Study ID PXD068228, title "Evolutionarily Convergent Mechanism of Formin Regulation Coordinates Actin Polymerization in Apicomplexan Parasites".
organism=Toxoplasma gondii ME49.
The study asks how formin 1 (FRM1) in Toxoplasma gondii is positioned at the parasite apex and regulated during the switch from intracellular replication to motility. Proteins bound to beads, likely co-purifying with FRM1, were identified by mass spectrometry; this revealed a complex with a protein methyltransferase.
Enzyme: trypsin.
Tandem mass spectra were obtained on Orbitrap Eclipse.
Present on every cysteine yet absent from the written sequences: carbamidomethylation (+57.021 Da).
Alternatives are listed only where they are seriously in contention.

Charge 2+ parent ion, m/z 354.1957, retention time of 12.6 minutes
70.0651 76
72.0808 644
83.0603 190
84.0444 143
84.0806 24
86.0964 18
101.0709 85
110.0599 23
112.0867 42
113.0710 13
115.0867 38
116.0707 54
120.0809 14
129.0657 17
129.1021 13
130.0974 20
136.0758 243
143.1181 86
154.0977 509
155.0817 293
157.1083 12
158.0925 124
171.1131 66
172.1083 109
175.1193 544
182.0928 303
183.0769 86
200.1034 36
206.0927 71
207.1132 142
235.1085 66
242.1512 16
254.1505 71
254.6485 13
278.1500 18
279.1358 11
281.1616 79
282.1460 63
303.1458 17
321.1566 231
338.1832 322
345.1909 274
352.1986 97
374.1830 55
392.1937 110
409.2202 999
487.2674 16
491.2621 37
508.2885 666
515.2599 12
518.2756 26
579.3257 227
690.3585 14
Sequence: GAAAVYR - 0.55; alternatively GAAVAYR - 0.30
Measured neutral mass: 706.377 Da
Fragment ions, taking the likeliest candidate:
Imm-V	72.0808
a2	101.0709
Imm-R-NH3	112.0867
b2	129.0657
Imm-Y	136.0758
internal-AV-CO	143.1181
y1-H2O	157.1083
y1-NH3	158.0925
internal-AV	171.1131
a3	172.1083
y1	175.1193
b3-H2O	182.0928
b3	200.1034
internal-AAV	242.1512
y4(2+)	254.6485
y2-NH3	321.1566
y2	338.1832
precursor-H2O(2+)	345.1909
b5-H2O	352.1986
y4-NH3	491.2621
y4	508.2885
b6-H2O	515.2599
y5	579.3257